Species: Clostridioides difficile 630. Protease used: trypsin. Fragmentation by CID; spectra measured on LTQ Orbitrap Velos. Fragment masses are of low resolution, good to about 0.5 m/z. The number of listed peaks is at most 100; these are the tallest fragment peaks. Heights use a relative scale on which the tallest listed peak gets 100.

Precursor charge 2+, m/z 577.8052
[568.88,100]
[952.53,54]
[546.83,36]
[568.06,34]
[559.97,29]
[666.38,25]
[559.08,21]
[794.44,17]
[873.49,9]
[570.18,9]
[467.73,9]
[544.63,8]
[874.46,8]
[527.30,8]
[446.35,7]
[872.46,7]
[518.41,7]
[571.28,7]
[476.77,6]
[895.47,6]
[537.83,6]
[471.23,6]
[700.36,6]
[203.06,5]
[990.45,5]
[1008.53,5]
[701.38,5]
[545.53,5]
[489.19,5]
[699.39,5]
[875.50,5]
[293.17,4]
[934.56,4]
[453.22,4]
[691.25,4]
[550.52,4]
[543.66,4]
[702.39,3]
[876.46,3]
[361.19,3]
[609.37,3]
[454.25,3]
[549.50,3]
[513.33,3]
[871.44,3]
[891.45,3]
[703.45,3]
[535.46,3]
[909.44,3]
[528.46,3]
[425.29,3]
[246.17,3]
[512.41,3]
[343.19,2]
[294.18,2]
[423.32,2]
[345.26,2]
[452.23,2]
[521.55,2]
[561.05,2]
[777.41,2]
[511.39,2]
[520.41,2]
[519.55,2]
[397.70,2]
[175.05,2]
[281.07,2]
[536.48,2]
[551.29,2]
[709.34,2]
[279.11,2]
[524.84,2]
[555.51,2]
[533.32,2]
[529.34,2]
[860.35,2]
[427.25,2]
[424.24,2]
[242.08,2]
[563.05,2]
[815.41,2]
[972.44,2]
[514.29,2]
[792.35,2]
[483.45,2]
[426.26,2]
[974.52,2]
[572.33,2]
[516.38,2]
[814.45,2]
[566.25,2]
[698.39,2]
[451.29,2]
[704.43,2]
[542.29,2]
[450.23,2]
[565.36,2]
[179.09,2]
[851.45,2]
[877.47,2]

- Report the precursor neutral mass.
  1153.596 Da, where the mass equals 2 times (m/z − 1.00728).

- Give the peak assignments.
  - y2 +VK, 246.17
- y3 +V, 345.26
- y4 +T, 446.35
- y5 +Y, 609.37
- y6 +G, 666.38
- y7 +Q, 794.44
- y8 +T, 895.47
- y9 +G, 952.53
- b2 +TT, 203.06
- b4 +GT, 361.19
- b5 +Q, 489.19
- b7 +GY, 709.34
- b9 +TV, 909.44
- b10 +V, 1008.53
- y7-NH3, 777.41
- y9-H2O, 934.56
- y9-H2O++, 467.73
- b4-H2O, 343.19
- b5-H2O, 471.23
- b7-H2O, 691.25
- b9-H2O, 891.45
- b10-H2O, 990.45
- a2, 175.05
- precursor-H2O++, 568.88

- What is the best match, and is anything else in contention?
  TTGTQGYTVVK
ID confidence: 99%

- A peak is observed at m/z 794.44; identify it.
  Assignment for m/z 794.44: y7, i.e. the last 7 residues (QGYTVVK), charge 1+.